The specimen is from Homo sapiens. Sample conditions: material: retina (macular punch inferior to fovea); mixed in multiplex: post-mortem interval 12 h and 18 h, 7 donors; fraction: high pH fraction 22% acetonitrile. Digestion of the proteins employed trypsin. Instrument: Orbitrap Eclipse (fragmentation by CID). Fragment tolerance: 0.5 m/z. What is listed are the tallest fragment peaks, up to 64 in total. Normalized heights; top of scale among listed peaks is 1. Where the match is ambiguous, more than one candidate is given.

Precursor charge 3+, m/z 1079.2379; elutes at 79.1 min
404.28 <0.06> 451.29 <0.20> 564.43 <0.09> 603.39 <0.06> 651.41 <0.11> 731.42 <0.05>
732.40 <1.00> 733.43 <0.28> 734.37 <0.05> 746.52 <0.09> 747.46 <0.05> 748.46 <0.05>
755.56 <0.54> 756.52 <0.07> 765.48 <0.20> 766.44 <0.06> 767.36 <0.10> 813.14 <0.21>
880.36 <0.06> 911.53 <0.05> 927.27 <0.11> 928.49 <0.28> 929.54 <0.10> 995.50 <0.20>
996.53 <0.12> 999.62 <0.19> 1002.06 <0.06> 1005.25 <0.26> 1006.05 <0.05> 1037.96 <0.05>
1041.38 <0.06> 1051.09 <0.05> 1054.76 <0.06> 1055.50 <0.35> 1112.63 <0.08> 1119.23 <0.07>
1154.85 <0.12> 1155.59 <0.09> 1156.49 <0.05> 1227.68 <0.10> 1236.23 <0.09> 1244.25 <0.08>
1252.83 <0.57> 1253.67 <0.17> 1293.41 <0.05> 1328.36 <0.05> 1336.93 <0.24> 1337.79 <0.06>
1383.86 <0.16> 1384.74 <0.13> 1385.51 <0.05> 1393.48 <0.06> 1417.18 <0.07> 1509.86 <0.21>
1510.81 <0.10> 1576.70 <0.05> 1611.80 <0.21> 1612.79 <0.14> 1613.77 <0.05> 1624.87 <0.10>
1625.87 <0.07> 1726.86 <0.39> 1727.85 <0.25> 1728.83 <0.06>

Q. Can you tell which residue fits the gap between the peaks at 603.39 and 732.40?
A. Here the gap is 129.01, a match for glutamate (E) with its residue mass of 129.04.

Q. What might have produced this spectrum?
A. [TMTpro]-VQAEPPQTDIDLDPNADLAYNSLK[TMTpro], probability 99%

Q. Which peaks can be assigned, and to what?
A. 404.28 [b1], 451.29 [y1], 564.43 [y2], 603.39 [b3], 651.41 [y3], 732.40 [b4], 733.43 [b4 isotope], 748.46 [y4-NH3], 755.56 [y11²⁺], 765.48 [y4], 766.44 [y4 isotope], 813.14 [y12²⁺], 911.53 [y5-NH3], 927.27 [y14²⁺], 928.49 [y5], 929.54 [y5 isotope], 999.62 [y6], 1005.25 [b16²⁺], 1054.76 [b7], 1112.63 [y7], 1119.23 [b18²⁺], 1154.85 [b19²⁺], 1155.59 [b8 or y18²⁺], 1227.68 [y8], 1236.23 [b20²⁺], 1252.83 [y20²⁺], 1293.41 [b21²⁺], 1336.93 [b22²⁺], 1383.86 [b10], 1384.74 [b10 isotope], 1393.48 [b23²⁺], 1417.18 [y23²⁺], 1509.86 [y11], 1510.81 [y11 isotope], 1611.80 [b12], 1612.79 [b12 isotope], 1624.87 [y12], 1625.87 [y12 isotope], 1726.86 [b13], 1727.85 [b13 isotope]

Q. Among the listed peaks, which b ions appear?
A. b1, b3, b4, b7, b10, b12, b13, b16, b18, b19, b20, b21, b22 and b23.

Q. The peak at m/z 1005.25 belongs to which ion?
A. The ion at m/z 1005.25 is b16²⁺, corresponding to the first 16 residues (VQAEPPQTDIDLDPNA), charge 2+.

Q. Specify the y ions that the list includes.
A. y1, y2, y3, y4, y5, y6, y7, y8, y11, y12, y14, y20 and y23.

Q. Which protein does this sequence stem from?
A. Unconventional myosin-Vb (MYO5B, Q9ULV0), residues 1178 to 1201.